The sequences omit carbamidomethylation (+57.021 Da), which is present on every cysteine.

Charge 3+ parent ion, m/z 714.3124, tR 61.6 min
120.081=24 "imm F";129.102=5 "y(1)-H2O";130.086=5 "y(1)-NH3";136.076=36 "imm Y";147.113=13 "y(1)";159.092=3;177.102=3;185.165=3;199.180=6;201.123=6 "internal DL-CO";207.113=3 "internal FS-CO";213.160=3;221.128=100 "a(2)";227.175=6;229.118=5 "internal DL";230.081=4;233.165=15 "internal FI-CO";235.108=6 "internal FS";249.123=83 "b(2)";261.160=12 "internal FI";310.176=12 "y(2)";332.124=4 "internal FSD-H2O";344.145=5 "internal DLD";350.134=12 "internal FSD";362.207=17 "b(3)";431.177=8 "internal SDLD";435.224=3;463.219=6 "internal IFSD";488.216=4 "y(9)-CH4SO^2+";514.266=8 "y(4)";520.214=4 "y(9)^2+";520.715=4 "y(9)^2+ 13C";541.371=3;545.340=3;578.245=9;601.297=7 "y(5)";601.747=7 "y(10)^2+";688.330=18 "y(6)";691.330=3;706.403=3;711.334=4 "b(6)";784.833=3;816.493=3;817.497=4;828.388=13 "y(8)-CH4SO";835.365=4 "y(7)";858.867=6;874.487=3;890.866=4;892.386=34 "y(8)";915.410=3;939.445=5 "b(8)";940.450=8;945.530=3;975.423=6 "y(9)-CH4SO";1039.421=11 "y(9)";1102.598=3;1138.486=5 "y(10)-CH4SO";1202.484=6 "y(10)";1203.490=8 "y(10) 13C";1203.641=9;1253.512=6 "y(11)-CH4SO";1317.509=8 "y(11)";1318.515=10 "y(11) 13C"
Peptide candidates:
  TFIFSDLDYM[+15.9949]GM[+15.9949]SSGFYK (confidence 99%)
Modifications: oxidation on M10 and oxidation on M12; Calculated monoisotopic mass: 2139.9169 Da; Precursor mass error: -0.7 ppm; Backbone bonds with an ion: 13 of 17; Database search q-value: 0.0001; Protein match: Tryptophan--tRNA ligase, cytoplasmic (WARS1, P23381); Position in protein: 232-249; Order not fixed by the main ion series: T1-F2, F4-D6, G15-F16

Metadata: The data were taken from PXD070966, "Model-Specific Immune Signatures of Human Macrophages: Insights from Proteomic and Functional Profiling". Organism(s): Homo sapiens. Recorded for this sample: material: PBMC-derived macrophages; treatment: IFN-gamma; dose: 10 ng/mL; time: 48 h; medium: RPMI-1640 with 5% human serum and M-CSF. Digestion was done with trypsin. Precursors were fragmented using HCD; instrument: Orbitrap Exploris 480.